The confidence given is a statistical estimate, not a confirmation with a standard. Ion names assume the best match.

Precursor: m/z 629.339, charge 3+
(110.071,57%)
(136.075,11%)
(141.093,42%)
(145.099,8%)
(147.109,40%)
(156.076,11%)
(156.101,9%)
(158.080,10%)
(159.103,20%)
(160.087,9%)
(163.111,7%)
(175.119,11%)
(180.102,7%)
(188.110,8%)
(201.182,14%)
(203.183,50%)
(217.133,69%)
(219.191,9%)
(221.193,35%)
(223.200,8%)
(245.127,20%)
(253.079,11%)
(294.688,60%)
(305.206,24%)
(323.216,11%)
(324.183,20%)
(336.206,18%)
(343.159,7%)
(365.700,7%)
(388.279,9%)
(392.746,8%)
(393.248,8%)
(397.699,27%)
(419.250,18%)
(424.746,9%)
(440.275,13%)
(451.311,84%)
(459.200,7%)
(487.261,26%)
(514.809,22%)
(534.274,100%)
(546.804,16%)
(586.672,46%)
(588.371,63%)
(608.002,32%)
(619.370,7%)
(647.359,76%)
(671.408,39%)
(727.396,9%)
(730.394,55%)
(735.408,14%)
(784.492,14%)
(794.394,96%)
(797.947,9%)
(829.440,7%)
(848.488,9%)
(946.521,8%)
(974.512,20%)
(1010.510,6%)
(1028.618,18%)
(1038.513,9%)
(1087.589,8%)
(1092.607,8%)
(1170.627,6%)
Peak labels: 451.311: y1+ | 588.371: y2+ | 294.688: y2++ | 735.408: y3+ | 848.488: y4+ | 424.746: y4++ | 1092.607: y6+ | 546.804: y6++ | 419.250: b1+ | 534.274: b2+ | 647.359: b3+ | 794.394: b4+ | 1038.513: b6+ | 671.408: y3-CH4SO+ | 784.492: y4-CH4SO+ | 392.746: y4-CH4SO++ | 514.809: y6-CH4SO++ | 730.394: b4-CH4SO+ | 974.512: b6-CH4SO+ | 1087.589: b7-CH4SO+ | 619.370: a3+ | 1010.510: a6+ | 608.002: precursor-CH4SO+++ | 217.133: internal PF-CO | 245.127: internal PF | 110.071: imm(H) | 305.206: cleaved tag
Hits:
  [iTRAQ8plex]-NDLM[Oxidation]PFLM[Oxidation]HK[iTRAQ8plex] (near certain)
Modified residues: an iTRAQ 8-plex tag on the N-terminus, oxidation on M4, oxidation on M8 and an iTRAQ 8-plex tag on K10; Calculated monoisotopic mass: 1885.0051 Da; Bond coverage: 8 of 9; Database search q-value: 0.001; Protein match: Uncharacterized protein (C7M84_013623, A0A423SVJ0); Protein positions: 92-101; Protein's organism: Penaeus vannamei; Precursor neutral mass: 1884.995 Da

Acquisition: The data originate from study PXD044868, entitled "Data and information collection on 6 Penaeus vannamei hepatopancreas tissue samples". Source species: Penaeus vannamei. The sample: material: hepatopancreas; treatment: white spot syndrome virus infection; time: 12 h post infection. Proteolysis was carried out with trypsin. Which instrument? Q Exactive HF.